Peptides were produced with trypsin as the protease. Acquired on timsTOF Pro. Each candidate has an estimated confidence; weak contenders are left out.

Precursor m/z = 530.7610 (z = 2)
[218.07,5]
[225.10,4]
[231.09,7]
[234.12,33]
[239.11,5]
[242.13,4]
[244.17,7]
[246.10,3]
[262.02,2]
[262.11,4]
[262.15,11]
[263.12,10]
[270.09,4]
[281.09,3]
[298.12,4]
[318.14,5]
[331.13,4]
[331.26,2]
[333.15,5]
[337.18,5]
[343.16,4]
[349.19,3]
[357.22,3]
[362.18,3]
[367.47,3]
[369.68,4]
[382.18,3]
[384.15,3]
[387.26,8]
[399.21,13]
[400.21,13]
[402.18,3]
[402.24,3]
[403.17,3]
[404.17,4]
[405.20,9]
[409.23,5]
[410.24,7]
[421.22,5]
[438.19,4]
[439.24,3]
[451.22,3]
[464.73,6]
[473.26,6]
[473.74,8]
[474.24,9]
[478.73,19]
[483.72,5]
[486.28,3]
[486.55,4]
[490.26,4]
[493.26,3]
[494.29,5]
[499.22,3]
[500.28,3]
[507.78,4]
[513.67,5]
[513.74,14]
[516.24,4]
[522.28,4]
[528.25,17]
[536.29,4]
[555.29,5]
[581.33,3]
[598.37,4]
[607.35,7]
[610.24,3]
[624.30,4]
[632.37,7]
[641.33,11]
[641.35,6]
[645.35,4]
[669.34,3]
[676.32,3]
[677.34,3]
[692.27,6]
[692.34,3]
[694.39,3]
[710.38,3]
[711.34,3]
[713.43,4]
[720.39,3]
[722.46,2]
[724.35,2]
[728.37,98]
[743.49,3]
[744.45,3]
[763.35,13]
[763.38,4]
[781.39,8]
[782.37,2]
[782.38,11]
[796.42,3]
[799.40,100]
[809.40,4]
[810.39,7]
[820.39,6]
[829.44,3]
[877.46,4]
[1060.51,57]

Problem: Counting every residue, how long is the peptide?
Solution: Length: 9 residues.

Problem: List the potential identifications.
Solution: NFASLEHSR
Confidence in the match: 99%

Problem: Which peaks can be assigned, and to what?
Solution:
- int. HS, 225.10
- a2, 234.12
- y2, 262.15
- b3, 333.15
- y3-NH3, 382.18
- y3, 399.21
- y7++, 400.21
- b4-H2O, 402.18
- b4-NH3, 403.17
- y8-H2O++, 464.73
- y8++, 473.74
- y8++ M+1, 474.24
- b5-NH3, 516.24
- y4, 528.25
- y5-NH3, 624.30
- y5, 641.35
- y6-NH3, 711.34
- y6, 728.37
- y7-H2O, 781.39
- y7-NH3, 782.38
- y7, 799.40
- precursor, 1060.51

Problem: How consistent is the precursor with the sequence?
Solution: The deviation from the calculated m/z of 530.7622 is -2.2 ppm.

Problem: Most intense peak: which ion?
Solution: Ion y7 is the peak at m/z 799.40: the last 7 residues (ASLEHSR), charge 1+.

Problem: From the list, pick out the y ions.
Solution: y2, y3, y4, y5, y6, y7 and y8.

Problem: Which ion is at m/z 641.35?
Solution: What appears at m/z 641.35 is y5, namely the last 5 residues (LEHSR), charge 1+.